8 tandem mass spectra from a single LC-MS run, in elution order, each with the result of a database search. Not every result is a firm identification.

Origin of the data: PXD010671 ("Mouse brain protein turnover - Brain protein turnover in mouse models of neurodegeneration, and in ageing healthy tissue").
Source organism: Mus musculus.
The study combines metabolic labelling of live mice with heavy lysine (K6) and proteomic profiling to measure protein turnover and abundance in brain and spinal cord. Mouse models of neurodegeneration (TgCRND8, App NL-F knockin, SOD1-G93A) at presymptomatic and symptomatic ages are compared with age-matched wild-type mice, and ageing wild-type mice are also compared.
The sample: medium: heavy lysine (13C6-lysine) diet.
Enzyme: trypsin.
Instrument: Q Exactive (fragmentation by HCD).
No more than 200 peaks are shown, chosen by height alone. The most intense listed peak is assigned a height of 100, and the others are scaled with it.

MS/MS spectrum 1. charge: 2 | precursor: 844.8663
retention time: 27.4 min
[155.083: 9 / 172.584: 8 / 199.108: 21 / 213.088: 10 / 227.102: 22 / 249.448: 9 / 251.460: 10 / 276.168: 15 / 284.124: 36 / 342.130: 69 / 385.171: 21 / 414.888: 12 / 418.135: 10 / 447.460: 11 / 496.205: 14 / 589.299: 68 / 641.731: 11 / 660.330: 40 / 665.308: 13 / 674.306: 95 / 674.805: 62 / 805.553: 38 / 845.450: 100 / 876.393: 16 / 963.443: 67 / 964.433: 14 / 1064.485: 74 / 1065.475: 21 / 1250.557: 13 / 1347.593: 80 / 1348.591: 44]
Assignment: (+26.02)-EADPGETSSEAPSETR (probable)
What each peak is: internal PG (155.083), a2 (199.108), internal DP (213.088), b2 (227.102), y2 (276.168), internal ADP (284.124), b3 (342.130), internal PGET (385.171), b5 (496.205), y5 (589.299), y6 (660.330), y13-H2O 2+ (665.308), y13 2+ (674.306), y13 2+ isotope (674.805), y8 (876.393), y9 (963.443), y10 (1064.485), y12 (1250.557), y13 (1347.593), y13 isotope (1348.591)

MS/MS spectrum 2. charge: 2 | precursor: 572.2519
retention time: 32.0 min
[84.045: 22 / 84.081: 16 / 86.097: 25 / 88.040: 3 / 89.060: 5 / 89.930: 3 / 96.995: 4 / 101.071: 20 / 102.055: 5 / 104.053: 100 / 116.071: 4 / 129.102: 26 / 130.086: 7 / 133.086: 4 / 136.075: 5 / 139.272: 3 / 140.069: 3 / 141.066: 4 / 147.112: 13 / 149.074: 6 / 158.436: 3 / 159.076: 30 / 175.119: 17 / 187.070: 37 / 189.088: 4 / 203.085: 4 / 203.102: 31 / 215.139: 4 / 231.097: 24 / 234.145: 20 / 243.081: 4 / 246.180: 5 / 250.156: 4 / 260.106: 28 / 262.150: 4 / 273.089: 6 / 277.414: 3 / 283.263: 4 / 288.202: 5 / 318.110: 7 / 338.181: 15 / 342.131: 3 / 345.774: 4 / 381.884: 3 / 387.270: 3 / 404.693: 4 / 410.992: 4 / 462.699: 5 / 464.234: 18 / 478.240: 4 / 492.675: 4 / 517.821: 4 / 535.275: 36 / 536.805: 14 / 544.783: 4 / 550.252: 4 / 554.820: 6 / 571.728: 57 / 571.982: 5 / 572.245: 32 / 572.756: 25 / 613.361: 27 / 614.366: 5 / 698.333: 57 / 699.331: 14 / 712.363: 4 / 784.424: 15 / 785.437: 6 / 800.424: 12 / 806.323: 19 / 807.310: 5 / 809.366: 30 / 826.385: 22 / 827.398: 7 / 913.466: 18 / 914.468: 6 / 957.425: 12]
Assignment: DAMQYASE(+14.02)SK (probable)
What each peak is: immonium Q-NH3 (84.045), immonium K-NH3 (84.081), a1 (88.040), immonium Q (101.071), immonium M (104.053), y1-H2O (129.102), y1-NH3 (130.086), immonium Y (136.075), y1 (147.112), a2 (159.076), b2 (187.070), internal AM (203.085), internal SE(+14.02)-CO (203.102), internal SE(+14.02) (231.097), y2 (234.145), internal MQ (260.106), b3 (318.110), y7-H2O 2+ (404.693), y4 (464.234), y5 (535.275), y6 (698.333), y6 isotope (699.331), y7-NH3 (809.366), y7 (826.385), y8 (957.425)

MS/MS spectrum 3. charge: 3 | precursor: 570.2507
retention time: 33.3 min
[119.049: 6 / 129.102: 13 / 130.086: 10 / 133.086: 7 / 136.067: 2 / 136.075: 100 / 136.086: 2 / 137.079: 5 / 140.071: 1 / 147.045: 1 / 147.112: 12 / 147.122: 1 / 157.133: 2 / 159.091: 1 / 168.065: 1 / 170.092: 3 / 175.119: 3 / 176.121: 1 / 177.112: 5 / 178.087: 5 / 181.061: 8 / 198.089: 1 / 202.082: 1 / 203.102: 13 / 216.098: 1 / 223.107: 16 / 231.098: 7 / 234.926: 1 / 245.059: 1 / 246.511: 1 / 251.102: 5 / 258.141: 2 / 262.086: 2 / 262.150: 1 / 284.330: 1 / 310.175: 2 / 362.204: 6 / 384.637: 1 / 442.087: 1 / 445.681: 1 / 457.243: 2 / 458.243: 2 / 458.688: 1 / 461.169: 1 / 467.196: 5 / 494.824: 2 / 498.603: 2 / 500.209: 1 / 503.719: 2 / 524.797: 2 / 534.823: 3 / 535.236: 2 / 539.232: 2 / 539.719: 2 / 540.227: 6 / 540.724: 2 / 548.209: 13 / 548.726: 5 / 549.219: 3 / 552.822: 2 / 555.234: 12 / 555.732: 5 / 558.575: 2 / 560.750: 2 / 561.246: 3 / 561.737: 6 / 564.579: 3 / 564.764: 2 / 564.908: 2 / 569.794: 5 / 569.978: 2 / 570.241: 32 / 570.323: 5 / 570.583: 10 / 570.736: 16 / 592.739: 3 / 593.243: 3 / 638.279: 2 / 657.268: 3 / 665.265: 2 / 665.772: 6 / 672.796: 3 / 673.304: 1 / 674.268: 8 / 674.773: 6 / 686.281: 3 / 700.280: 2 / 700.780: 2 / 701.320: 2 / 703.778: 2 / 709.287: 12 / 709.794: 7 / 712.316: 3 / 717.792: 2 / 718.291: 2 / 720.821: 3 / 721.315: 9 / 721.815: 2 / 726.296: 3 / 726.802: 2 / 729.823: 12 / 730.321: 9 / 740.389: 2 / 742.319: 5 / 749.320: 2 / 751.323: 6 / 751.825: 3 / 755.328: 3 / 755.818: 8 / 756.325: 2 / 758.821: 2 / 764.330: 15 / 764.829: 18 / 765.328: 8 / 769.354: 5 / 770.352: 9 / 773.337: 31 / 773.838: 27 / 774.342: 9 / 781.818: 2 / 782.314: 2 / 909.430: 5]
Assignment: no confident match

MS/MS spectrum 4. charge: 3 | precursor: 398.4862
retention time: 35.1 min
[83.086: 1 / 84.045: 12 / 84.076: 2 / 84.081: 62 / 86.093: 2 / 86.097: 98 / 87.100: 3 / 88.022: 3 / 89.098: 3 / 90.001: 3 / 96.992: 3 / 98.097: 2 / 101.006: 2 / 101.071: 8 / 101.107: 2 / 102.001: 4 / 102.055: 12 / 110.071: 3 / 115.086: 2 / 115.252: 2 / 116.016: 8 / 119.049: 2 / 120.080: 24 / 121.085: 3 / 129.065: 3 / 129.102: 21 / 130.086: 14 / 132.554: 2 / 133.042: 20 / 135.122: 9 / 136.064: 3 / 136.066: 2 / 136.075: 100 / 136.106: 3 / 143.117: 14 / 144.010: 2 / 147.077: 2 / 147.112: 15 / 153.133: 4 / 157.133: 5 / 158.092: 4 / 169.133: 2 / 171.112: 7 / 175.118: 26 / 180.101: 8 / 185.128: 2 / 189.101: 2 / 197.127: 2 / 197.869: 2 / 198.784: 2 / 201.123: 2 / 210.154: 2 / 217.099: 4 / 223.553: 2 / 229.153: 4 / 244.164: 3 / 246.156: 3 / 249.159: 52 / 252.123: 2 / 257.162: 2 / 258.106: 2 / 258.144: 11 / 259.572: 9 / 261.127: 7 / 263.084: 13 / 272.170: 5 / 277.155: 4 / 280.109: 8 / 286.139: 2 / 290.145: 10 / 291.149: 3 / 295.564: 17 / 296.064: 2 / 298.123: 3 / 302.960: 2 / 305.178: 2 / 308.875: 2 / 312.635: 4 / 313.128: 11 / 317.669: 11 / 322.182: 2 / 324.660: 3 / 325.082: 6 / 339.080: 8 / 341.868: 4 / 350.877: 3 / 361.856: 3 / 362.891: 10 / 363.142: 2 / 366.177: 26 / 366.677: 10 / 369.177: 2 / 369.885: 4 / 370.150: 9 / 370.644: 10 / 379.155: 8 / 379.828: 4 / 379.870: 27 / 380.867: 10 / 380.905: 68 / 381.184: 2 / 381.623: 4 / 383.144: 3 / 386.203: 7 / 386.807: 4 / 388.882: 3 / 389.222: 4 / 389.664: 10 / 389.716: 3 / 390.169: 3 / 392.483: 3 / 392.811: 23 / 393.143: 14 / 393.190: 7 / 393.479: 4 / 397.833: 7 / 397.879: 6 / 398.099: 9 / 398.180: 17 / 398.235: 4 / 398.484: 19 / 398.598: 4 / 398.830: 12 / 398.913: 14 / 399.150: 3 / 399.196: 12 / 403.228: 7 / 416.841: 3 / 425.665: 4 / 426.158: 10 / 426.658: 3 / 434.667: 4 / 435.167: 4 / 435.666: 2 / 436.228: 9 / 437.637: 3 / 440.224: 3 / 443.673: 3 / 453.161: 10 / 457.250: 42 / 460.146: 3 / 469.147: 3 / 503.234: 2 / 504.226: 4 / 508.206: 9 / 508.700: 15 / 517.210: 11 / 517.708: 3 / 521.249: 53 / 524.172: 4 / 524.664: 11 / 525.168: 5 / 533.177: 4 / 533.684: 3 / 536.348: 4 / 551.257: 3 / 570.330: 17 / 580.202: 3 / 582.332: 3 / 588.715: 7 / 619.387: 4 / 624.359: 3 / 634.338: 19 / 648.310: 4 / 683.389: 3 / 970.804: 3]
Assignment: C(+57.02)FEDSLEQK and a calcium ion in place of two protons (+37.947 Da), position not fixed by the fragments (possible)
What each peak is: immonium E-H2O (84.045), immonium K-NH3 (84.081), immonium L/I (86.097), immonium L/I isotope (87.100), immonium Q (101.071), immonium K (101.107), immonium E (102.055), immonium F (120.080), immonium F isotope (121.085), y1-H2O (129.102), y1-NH3 (130.086), a1 (133.042), y1 (147.112), y2-H2O (257.162), y2-NH3 (258.144), a2 (280.109), y6-H2O 2+ (370.150), y6-NH3 2+ (370.644), y6 2+ (379.155), y3-H2O (386.203), parent-H2O 3+ (392.483), parent-NH3 3+ (392.811), parent-NH3 3+ isotope (393.143), parent-NH3 3+ 2nd isotope (393.479), parent 3+ (398.484), y7-H2O 2+ (434.667), y7-H2O 2+ isotope (435.167), y7-H2O 2+ 2nd isotope (435.666), y7 2+ (443.673), y8-H2O 2+ (508.206), y8-NH3 2+ (508.700), y8 2+ (517.210), y8 2+ isotope (517.708)

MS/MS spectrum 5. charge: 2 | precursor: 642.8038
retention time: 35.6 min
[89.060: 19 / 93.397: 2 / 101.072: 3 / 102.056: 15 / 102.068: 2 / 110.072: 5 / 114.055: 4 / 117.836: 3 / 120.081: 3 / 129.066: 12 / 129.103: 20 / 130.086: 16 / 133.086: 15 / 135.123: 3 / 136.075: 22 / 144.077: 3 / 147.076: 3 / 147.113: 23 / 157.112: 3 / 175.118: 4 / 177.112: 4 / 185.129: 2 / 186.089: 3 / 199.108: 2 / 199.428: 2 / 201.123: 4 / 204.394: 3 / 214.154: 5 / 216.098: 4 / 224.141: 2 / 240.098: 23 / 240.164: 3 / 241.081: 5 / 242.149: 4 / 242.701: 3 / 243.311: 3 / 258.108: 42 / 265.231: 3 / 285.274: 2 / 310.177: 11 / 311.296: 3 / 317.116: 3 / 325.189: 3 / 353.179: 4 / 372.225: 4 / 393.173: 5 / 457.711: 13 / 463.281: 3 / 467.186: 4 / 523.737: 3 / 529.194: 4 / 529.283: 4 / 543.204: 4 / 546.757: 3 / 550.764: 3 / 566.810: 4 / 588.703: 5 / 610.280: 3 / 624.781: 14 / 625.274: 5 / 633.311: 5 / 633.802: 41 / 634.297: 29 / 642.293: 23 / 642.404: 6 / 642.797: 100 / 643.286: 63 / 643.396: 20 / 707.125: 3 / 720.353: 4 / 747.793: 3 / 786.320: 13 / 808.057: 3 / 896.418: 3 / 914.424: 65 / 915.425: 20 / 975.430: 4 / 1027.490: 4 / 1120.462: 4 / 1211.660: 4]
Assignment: EQIPEDQLYK with a sodium ion in place of a proton (+21.982 Da); the site is not settled (possible)
What each peak is: immonium Q (101.072), a1 (102.056), y1-H2O (129.103), y1-NH3 (130.086), immonium Y (136.075), y1 (147.113), internal QI-CO (214.154), b2-H2O (240.098), b2-NH3 (241.081), internal QI (242.149), b2 (258.108), y2 (310.177), b3-H2O (353.179), y7 2+ (457.711), parent-H2O 2+ (633.802), y7-H2O (896.418), y7 (914.424), y7 isotope (915.425), b8 (975.430), y8 (1027.490)

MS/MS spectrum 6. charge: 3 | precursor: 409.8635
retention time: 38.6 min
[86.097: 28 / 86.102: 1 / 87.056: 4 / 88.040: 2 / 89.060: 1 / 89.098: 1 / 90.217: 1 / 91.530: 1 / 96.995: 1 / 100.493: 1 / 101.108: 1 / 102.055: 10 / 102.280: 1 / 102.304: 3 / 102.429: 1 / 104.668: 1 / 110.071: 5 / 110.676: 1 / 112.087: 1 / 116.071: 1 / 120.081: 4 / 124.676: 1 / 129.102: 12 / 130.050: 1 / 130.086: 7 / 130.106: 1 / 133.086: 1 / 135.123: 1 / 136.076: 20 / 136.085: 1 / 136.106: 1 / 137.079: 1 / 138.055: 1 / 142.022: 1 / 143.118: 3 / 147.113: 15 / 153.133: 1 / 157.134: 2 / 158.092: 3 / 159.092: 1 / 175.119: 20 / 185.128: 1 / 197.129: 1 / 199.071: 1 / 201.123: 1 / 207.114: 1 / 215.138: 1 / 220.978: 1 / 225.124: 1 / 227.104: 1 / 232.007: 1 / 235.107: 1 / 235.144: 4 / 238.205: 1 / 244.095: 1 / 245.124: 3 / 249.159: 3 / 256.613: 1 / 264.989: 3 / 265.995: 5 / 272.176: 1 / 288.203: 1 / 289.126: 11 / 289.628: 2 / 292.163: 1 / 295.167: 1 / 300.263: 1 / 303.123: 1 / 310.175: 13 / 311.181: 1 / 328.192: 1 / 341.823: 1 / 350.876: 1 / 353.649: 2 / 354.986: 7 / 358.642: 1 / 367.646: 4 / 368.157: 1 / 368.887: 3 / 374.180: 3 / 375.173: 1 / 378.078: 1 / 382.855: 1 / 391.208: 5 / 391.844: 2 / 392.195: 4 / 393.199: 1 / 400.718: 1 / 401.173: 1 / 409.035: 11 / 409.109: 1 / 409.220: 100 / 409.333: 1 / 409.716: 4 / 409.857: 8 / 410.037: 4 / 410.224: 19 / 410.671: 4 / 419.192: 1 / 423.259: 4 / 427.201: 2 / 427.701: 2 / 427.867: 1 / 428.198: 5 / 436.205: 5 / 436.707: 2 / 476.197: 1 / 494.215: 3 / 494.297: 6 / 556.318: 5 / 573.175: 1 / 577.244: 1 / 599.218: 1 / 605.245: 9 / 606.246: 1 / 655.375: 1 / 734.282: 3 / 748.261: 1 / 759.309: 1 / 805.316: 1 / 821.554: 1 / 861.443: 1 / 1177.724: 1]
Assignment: NEIPEEALYK with a sodium ion in place of a proton (+21.982 Da); the site is not settled (probable)
What each peak is: immonium L/I (86.097), a1 (87.056), immonium K (101.108), immonium E (102.055), y1-H2O (129.102), y1-NH3 (130.086), y1-H2O isotope (130.106), immonium Y (136.076), immonium Y isotope (137.079), y1 (147.113), b2 (244.095), y2-H2O (292.163), y2 (310.175), y2 isotope (311.181), y3 (423.259), y7-H2O 2+ (427.201), y7-H2O 2+ isotope (427.701), y7 2+ (436.205), y7 2+ isotope (436.707), y4 (494.297), b5 (605.245), b5 isotope (606.246), b6 (734.282)

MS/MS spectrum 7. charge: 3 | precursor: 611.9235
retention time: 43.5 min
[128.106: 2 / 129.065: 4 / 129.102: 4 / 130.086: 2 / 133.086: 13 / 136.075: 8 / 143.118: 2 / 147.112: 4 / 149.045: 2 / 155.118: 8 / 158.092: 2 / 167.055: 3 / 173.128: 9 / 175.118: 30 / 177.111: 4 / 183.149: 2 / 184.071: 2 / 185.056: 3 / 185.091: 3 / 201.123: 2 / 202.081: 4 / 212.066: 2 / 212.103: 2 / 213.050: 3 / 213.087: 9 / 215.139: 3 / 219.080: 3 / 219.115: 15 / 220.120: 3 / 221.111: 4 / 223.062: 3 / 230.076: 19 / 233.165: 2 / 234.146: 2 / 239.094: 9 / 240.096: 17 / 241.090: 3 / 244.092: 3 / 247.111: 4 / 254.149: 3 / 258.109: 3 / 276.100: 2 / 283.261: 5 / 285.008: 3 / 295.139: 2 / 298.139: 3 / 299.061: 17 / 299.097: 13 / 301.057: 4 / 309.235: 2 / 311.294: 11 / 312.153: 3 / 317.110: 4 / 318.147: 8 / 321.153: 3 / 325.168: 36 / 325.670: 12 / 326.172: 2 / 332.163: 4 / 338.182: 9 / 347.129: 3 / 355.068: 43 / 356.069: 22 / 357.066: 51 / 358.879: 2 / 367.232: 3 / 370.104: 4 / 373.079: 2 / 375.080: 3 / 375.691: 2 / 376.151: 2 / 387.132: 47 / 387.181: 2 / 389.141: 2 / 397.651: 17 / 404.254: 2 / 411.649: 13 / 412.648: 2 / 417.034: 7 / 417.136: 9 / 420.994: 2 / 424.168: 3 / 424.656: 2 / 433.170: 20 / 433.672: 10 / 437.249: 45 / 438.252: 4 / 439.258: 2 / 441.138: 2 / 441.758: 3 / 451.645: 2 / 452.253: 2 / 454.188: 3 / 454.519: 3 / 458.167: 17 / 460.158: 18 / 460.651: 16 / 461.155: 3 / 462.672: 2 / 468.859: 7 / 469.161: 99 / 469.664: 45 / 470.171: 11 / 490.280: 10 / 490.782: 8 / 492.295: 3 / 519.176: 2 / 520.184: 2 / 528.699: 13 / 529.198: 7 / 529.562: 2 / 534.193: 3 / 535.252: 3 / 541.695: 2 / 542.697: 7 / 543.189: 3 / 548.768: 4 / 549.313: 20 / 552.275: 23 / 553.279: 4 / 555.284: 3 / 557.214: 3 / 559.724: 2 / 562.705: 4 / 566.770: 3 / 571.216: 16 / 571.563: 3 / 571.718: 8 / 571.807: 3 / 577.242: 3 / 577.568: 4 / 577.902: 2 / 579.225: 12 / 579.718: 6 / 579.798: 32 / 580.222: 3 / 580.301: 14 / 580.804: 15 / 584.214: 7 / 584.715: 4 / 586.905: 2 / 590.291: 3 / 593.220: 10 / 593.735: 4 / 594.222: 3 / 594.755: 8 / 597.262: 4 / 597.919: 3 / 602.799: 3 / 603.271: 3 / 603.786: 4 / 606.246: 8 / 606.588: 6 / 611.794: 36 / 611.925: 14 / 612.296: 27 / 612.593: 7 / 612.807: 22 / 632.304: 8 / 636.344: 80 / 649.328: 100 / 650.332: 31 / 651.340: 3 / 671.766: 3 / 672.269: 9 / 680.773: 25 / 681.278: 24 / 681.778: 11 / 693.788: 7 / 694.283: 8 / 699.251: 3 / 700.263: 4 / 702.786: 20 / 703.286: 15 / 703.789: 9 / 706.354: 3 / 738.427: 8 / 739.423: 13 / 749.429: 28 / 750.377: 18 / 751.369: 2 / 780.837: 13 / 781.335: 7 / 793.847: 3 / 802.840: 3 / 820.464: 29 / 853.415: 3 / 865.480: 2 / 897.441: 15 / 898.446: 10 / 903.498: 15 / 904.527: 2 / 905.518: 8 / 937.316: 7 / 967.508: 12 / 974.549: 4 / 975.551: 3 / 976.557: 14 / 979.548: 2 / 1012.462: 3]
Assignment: NDSIPQEDFTPDVYR + a calcium ion in place of two protons (+37.947 Da) (site open) (probable)
What each peak is: immonium Y (136.075), y1-NH3 (158.092), y1 (175.118), a2 (202.081), b2-H2O (212.066), b2-NH3 (213.050), b2 (230.076), b3-H2O (299.097), internal PDV (312.153), b3 (317.110), y2-NH3 (321.153), y5 2+ (325.168), y5 2+ isotope (325.670), y5 2+ 2nd isotope (326.172), y2 (338.182), y6 2+ (375.691), y3 (437.249), y3 isotope (438.252), y3 2nd isotope (439.258), y4-NH3 (535.252), y4 (552.275), y4 isotope (553.279), parent-NH3 3+ (606.246), parent 3+ (611.925), y5-NH3 (632.304), y5 (649.328), y5 isotope (650.332), y5 2nd isotope (651.340), y11-H2O 2+ (693.788), y11 2+ (702.786), y11 2+ isotope (703.286), y11 2+ 2nd isotope (703.789), y6 (750.377), y13-H2O 2+ (793.847), y13 2+ (802.840), y7 (897.441), y7 isotope (898.446), b8 (937.316), y8 (1012.462)

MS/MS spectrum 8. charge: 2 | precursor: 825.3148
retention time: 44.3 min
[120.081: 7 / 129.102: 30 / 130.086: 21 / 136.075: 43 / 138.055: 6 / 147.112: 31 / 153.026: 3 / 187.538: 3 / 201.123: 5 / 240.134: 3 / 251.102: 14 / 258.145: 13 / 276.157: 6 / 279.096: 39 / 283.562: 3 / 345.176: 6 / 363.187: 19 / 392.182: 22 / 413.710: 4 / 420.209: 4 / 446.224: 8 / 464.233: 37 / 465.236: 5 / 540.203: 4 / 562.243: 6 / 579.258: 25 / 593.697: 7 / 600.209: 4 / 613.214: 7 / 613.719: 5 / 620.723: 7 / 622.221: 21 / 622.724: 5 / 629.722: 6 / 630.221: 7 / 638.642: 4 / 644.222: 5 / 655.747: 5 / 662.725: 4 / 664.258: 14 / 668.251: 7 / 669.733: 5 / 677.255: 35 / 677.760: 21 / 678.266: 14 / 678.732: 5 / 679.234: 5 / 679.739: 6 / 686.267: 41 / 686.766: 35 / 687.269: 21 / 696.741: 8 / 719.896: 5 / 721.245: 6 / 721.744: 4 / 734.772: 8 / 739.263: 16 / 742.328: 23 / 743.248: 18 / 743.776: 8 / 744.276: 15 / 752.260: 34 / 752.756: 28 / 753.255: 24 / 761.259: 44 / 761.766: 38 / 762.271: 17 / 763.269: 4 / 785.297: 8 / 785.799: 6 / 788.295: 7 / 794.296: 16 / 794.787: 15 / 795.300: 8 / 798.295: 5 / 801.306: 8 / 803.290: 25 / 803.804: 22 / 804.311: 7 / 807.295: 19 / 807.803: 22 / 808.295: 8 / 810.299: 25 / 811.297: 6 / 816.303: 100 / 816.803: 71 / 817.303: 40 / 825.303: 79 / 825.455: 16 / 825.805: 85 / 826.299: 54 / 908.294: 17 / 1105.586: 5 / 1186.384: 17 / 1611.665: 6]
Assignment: YDLFSEDYDTSEK plus a potassium ion in place of a proton (+37.956 Da), site not determined (probable)
What each peak is: immonium F (120.081), y1-H2O (129.102), y1-NH3 (130.086), immonium Y (136.075), y1 (147.112), a2 (251.102), y2-H2O (258.145), y2 (276.157), b2 (279.096), y3-H2O (345.176), y3 (363.187), b3 (392.182), y4-H2O (446.224), y4 (464.233), y4 isotope (465.236), y5-NH3 (562.243), y5 (579.258), y10-H2O 2+ (620.723), y10 2+ (629.722), y10 2+ isotope (630.221), y11-H2O 2+ (677.255), y11-H2O 2+ isotope (677.760), y11-H2O 2+ 2nd isotope (678.266), y11 2+ (686.267), y11 2+ isotope (686.766), y11 2+ 2nd isotope (687.269), y12-H2O 2+ (734.772), y6 (742.328), y12 2+ (743.776), parent-H2O 2+ (816.303), parent-H2O 2+ isotope (816.803), parent-H2O 2+ 2nd isotope (817.303), b7 (908.294), b9 (1186.384)